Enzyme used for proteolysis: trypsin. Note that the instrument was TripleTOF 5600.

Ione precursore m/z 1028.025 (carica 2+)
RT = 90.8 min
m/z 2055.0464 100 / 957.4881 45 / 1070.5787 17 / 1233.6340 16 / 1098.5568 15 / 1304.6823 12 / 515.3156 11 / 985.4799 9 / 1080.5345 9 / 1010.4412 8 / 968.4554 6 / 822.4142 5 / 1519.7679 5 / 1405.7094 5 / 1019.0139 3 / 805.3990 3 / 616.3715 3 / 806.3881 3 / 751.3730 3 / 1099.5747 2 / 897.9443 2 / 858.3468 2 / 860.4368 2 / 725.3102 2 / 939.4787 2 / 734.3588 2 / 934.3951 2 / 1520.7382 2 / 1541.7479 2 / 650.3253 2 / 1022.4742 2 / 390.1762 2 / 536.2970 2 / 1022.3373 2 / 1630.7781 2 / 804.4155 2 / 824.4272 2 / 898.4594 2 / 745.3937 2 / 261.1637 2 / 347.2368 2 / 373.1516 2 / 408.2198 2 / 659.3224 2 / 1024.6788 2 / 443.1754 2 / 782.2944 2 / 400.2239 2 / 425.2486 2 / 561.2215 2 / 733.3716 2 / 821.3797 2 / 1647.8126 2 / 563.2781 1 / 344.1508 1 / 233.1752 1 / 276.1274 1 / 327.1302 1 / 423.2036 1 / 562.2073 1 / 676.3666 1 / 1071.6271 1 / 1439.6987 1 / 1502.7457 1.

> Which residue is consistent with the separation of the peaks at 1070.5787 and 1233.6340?
Gap of 163.0553 observed, consistent with residue mass 163.0633 for tyrosine (Y).

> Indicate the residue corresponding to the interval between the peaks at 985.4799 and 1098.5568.
With a residue mass of 113.0841, leucine or isoleucine (L/I) matches the gap of 113.0769.

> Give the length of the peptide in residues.
18 residues in total.

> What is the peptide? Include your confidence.
#1 IFFQNTAYLPDETPASLK: 99%

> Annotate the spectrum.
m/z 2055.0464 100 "parent" / 957.4881 45 "y9" / 1070.5787 17 "y10" / 1233.6340 16 "y11" / 1098.5568 15 "b9" / 1304.6823 12 "y12" / 515.3156 11 "y5" / 985.4799 9 "b8" / 1080.5345 9 "b9-H2O" / 1010.4412 8 "unassigned" / 968.4554 6 "b8-NH3" / 822.4142 5 "b7" / 1519.7679 5 "y14" / 1405.7094 5 "y13" / 1019.0139 3 "parent-H2O^2" / 805.3990 3 "b7-NH3" / 616.3715 3 "y6" / 806.3881 3 "unassigned" / 751.3730 3 "b6" / 1099.5747 2 "unassigned" / 897.9443 2 "y16^2" / 858.3468 2 "unassigned" / 860.4368 2 "y8" / 725.3102 2 "unassigned" / 939.4787 2 "y9-H2O" / 734.3588 2 "b6-NH3" / 934.3951 2 "unassigned" / 1520.7382 2 "unassigned" / 1541.7479 2 "unassigned" / 650.3253 2 "b5" / 1022.4742 2 "unassigned" / 390.1762 2 "int. FQN" / 536.2970 2 "b4" / 1022.3373 2 "unassigned" / 1630.7781 2 "y15-NH3" / 804.4155 2 "b7-H2O" / 824.4272 2 "y15^2" / 898.4594 2 "unassigned" / 745.3937 2 "unassigned" / 261.1637 2 "b2" / 347.2368 2 "unassigned" / 373.1516 2 "unassigned" / 408.2198 2 "unassigned" / 659.3224 2 "unassigned" / 1024.6788 2 "unassigned" / 443.1754 2 "int. PDET" / 782.2944 2 "unassigned" / 400.2239 2 "unassigned" / 425.2486 2 "unassigned" / 561.2215 2 "unassigned" / 733.3716 2 "b6-H2O" / 821.3797 2 "unassigned" / 1647.8126 2 "y15" / 563.2781 1 "unassigned" / 344.1508 1 "unassigned" / 233.1752 1 "unassigned" / 276.1274 1 "unassigned" / 327.1302 1 "unassigned" / 423.2036 1 "int. FFQ" / 562.2073 1 "unassigned" / 676.3666 1 "unassigned" / 1071.6271 1 "unassigned" / 1439.6987 1 "b12" / 1502.7457 1 "y14-NH3".

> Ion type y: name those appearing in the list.
y5, y6, y8, y9, y10, y11, y12, y13, y14, y15 and y16.